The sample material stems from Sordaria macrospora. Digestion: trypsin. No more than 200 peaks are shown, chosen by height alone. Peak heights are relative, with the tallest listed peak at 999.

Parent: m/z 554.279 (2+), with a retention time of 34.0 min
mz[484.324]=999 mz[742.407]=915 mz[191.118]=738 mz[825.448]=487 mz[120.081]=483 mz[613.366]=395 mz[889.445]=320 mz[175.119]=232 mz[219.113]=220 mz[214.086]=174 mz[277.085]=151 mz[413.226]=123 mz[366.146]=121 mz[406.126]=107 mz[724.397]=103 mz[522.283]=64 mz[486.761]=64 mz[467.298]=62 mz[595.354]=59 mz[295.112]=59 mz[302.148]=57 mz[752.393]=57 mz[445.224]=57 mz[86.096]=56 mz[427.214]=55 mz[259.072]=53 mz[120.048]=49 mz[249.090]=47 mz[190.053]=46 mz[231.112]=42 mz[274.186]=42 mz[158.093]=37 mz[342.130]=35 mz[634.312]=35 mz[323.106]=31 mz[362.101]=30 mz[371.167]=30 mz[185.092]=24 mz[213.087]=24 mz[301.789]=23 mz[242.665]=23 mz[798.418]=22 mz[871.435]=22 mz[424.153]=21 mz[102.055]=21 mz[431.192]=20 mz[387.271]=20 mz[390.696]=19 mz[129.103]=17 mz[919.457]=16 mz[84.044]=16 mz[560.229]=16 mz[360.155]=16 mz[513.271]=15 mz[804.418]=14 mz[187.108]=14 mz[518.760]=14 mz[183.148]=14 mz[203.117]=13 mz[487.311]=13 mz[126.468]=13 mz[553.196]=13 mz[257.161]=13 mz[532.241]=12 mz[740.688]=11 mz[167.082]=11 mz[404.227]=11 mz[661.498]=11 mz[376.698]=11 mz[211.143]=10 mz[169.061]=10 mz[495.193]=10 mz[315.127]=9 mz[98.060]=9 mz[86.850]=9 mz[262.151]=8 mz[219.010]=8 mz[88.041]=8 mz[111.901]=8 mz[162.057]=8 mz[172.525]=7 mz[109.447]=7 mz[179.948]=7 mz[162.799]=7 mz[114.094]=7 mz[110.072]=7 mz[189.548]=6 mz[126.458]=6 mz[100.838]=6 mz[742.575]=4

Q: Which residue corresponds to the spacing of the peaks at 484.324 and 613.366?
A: The spacing comes out at 129.042. That corresponds to glutamate (E), residue mass 129.043.

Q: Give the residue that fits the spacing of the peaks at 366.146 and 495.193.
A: Spacing 129.047 -> glutamate (E), residue mass 129.043.

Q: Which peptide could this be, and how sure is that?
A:
#1 AFM(ox)EEPLVR [0.99]

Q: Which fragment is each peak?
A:
y4	484.32
y6	742.41
a2	191.12
y7-CH4SO	825.45
imm(F)	120.08
y5	613.37
y7	889.45
y1	175.12
b2	219.11
internal M(ox)E	277.09
y7-CH4SO++	413.23
b3	366.15
internal M(ox)EE	406.13
y6-H2O	724.40
precursor-CH4SO++	522.28
y8-CH4SO++	486.76
y4-NH3	467.30
y5-H2O	595.35
internal FM(ox)	295.11
b3-CH4SO	302.15
y7++	445.22
imm(L/I)	86.10
internal M(ox)E-H2O	259.07
internal M(ox)E-CO	249.09
y2	274.19
y1-NH3	158.09
y4++	242.67
y7-H2O	871.44
internal FM(ox)E	424.15
imm(E)	102.06
b4-CH4SO	431.19
y3	387.27
imm(E-H2O)	84.04
y8++	518.76
internal PL-CO	183.15
internal FM(ox)EE	553.20
y2-NH3	257.16
internal PL	211.14
b4	495.19

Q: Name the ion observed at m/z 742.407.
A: Peak at m/z 742.407, assigned y6: the last 6 residues (EEPLVR), charge 1+.

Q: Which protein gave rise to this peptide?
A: TATA-binding protein-associated factor mot1 (SMACR_02000, A0A8S8ZLZ6), residues 1068 to 1076.